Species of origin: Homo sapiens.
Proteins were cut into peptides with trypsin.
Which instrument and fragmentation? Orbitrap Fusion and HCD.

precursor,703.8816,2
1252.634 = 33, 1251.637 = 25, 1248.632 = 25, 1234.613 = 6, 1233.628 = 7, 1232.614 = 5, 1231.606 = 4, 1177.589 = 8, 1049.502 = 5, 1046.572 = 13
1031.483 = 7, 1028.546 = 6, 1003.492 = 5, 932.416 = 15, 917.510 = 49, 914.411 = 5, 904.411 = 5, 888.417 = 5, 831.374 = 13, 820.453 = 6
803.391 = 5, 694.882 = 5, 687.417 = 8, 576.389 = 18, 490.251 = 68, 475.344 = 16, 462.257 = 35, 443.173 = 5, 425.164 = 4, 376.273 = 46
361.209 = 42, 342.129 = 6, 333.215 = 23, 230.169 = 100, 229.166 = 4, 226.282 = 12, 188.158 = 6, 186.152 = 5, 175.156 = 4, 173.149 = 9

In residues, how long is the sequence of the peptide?
8 amino acid residues.

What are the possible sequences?
(+229.16)-MEPDETVK(+229.16) [0.99]

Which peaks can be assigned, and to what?
230.169 -> tag ion; 333.215 -> a1; 342.129 -> internal-EPD; 361.209 -> b1; 376.273 -> y1; 443.173 -> internal-PDET; 462.257 -> a2; 475.344 -> y2; 490.251 -> b2; 576.389 -> y3; 687.417 -> y4-H2O; 694.882 -> p-H2O(2+); 820.453 -> y5; 831.374 -> b5; 914.411 -> b6-H2O; 917.510 -> y6; 932.416 -> b6; 1003.492 -> a7; 1028.546 -> y7-H2O; 1031.483 -> b7

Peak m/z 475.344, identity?
The peak at m/z 475.344 belongs to y2, i.e. the last 2 residues (VK), charge 1+.

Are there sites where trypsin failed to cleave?
Missed cleavages: none.